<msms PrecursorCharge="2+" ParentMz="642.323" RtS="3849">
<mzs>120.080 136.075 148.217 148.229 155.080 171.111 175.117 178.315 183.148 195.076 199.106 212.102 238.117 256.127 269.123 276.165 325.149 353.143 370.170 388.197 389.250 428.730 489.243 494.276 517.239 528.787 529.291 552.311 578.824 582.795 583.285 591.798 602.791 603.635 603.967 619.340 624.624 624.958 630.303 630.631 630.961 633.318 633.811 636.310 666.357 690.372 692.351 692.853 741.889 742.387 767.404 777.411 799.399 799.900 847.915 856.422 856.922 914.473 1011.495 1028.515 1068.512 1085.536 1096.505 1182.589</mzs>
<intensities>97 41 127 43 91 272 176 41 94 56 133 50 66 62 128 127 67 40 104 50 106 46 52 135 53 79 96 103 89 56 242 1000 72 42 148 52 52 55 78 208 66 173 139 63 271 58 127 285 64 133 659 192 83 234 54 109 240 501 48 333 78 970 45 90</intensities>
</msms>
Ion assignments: 175.12 [y1 +R] | 276.17 [y2 +T] | 389.25 [y3 +I] | 552.31 [y4 +Y] | 666.36 [y5 +N] | 767.40 [y6 +T] | 914.47 [y7 +F] | 1028.52 [y8 +N] | 1085.54 [y9 +G] | 1182.59 [y10 +P] | 591.80 [y10++] | 199.11 [b2 +TP] | 256.13 [b3 +G] | 370.17 [b4 +N] | 517.24 [b5 +F] | 1011.50 [y8-NH3] | 1068.51 [y9-NH3] | 582.80 [y10-H2O++] | 583.29 [y10-NH3++] | 238.12 [b3-H2O] | 353.14 [b4-NH3] | 171.11 [a2] | 489.24 [a5] | 633.32 [precursor-H2O++] | 633.81 [precursor-NH3++] | 155.08 [PG internal] | 269.12 [PGN internal] | 120.08 [immonium F] | 136.08 [immonium Y]
Proposed sequence: TPGNFTNYITR, 99%
Matched intensity: 64% | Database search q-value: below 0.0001 | Protein: Small ribosomal subunit protein uS2 (FGENESH: predicted gene_3.346, A0A061AVR2) | Taxon: Rhodotorula toruloides | Termini: one end was not made by the enzyme

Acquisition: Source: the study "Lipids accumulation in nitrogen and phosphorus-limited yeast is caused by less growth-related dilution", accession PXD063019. The study covers Yarrowia lipolytica and Rhodotorula toruloides. Sample details: strain: IFO0880; material: cells; method: label-free data-dependent acquisition, Orbitrap Fusion Lumos. The protease used was trypsin. The technique used to fragment the peptides was HCD.